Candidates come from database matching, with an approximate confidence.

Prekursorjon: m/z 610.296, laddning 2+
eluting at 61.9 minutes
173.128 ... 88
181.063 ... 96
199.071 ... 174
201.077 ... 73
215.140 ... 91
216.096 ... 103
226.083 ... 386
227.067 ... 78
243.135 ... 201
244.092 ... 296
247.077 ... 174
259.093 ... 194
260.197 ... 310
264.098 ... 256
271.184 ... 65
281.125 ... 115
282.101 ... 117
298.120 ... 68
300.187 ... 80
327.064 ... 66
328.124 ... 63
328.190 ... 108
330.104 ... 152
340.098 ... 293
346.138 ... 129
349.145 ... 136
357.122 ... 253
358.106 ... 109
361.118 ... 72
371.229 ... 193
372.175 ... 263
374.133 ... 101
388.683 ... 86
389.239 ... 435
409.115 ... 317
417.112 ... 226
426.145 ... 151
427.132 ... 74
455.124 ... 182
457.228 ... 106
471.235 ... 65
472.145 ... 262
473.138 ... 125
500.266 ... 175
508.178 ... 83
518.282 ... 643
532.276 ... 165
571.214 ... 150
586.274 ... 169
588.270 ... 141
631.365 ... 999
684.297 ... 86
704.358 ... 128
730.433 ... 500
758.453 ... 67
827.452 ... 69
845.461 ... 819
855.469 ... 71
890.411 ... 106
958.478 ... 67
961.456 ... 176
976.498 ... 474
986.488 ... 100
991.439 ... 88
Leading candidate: ENMDVLEELK
Reliability: confident
Also possible: nothing close
Modifications: none
Elemental formula: C51H86N12O20S
Calculated mass: 1218.5802 Da
Bond coverage: 7 of 9
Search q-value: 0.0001
Protein: 4-hydroxyphenylpyruvate dioxygenase (Hpd, P32755)
Position in protein: 312-321
Residues the ladder does not order: E1-N2, L9-K10
Peaks accounted for: 215.140 internal-LE-28, 216.096 a2, 226.083 b2-18, 227.067 b2-17, 243.135 internal-LE, 244.092 b2, 247.077 internal-MD, 259.093 internal-EE, 260.197 y2, 357.122 b3-18, 358.106 b3-17, 361.118 internal-NMD, 371.229 y3-18, 372.175 internal-LEE, 389.239 y3, 457.228 internal-DVLE, 472.145 b4-18, 473.138 b4-17, 500.266 y4-18, 518.282 y4, 571.214 b5-18, 631.365 y5, 684.297 b6-18, 730.433 y6, 827.452 y7-18, 845.461 y7, 976.498 y8

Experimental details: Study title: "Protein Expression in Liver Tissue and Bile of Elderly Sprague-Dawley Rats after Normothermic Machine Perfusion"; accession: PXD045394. The sample was taken from Rattus norvegicus. Sample conditions: strain: Sprague-Dawley; material: liver tissue. The proteins were cleaved with trypsin. These spectra were measured on impact II.